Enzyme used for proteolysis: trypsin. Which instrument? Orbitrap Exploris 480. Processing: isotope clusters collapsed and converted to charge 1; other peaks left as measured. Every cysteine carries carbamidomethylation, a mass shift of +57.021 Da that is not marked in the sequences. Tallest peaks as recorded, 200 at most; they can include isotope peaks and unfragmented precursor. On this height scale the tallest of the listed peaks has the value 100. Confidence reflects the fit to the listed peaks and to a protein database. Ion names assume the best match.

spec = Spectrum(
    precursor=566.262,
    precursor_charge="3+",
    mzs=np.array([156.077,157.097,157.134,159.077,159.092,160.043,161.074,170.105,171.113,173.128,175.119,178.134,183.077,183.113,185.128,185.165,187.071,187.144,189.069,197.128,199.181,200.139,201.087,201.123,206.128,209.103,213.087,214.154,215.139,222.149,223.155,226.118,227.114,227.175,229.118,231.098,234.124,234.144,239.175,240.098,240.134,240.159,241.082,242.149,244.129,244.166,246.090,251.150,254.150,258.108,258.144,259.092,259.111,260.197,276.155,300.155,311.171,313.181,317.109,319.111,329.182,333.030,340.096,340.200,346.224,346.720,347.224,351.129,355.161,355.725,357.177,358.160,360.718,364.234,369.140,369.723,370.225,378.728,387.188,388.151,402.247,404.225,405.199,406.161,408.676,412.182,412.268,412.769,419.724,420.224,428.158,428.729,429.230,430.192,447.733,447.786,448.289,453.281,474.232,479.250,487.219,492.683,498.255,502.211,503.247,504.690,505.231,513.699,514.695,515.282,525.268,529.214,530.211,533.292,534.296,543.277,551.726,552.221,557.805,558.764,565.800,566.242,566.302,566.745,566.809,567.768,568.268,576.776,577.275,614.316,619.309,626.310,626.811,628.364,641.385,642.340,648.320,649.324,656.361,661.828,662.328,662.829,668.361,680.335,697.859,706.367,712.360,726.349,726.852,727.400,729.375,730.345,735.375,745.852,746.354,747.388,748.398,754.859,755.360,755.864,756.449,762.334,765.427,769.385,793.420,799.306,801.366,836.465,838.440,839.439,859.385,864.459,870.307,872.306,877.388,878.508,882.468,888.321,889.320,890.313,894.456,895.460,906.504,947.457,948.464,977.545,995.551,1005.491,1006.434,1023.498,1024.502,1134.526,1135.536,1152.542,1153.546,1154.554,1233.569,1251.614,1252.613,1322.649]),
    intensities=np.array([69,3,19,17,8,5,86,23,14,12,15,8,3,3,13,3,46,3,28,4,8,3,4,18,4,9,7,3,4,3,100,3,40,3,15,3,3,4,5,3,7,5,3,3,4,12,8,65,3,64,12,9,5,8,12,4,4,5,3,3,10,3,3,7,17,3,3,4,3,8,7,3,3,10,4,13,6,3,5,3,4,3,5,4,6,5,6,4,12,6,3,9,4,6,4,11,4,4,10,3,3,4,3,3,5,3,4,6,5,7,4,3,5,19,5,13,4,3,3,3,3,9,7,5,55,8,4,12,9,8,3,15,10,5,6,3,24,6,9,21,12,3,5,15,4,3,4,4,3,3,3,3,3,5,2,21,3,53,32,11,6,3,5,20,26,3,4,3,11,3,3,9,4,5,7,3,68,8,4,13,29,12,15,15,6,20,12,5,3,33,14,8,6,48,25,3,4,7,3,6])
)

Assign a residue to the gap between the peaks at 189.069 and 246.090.
With a residue mass of 57.021, glycine (G) matches the gap of 57.021.

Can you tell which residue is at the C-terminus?
It is lysine (K).

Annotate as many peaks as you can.
y2	276.155
y3	405.199
y4	533.292
y5	648.320
y6	747.388
y7	894.456
y7++	447.733
y8	1023.498
y9	1152.542
y9++	576.776
y10	1251.614
y10++	626.310
y11	1322.649
y11++	661.828
y12++	726.349
y13++	754.859
b2	189.069
b3	246.090
y2-H2O	258.144
y3-H2O	387.188
y4-H2O	515.282
y6-H2O	729.375
y8-H2O	1005.491
y8-H2O++	503.247
y9-H2O	1134.526
y13-H2O++	745.852
b5-H2O	428.158
a2	161.074
internal GEA-H2O	240.098
internal GEA	258.108
internal EAV	300.155
internal GEAV	357.177
internal VQ[+0.9840]E	358.160
internal Q[+0.9840]EF-H2O	388.151
internal Q[+0.9840]EF	406.161
internal DKEE	502.211
internal VQ[+0.9840]EF	505.231
internal GEA iso1	259.111
y4 iso1	534.296
y9++ iso1	577.275
y10++ iso1	626.811
y5 iso1	649.324
y11++ iso1	662.328
y11++ iso2	662.829
y12++ iso1	726.852
y13-H2O++ iso1	746.354
y6 iso1	748.398
y13++ iso1	755.360
y13++ iso2	755.864
y7 iso1	895.460
y8 iso1	1024.502
y9-H2O iso1	1135.536
y9 iso1	1153.546
y9 iso2	1154.554
y10 iso1	1252.613

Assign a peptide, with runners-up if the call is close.
GMGEAVQ[+0.9840]EFVDKEEK 99%

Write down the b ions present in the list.
b2 and b3.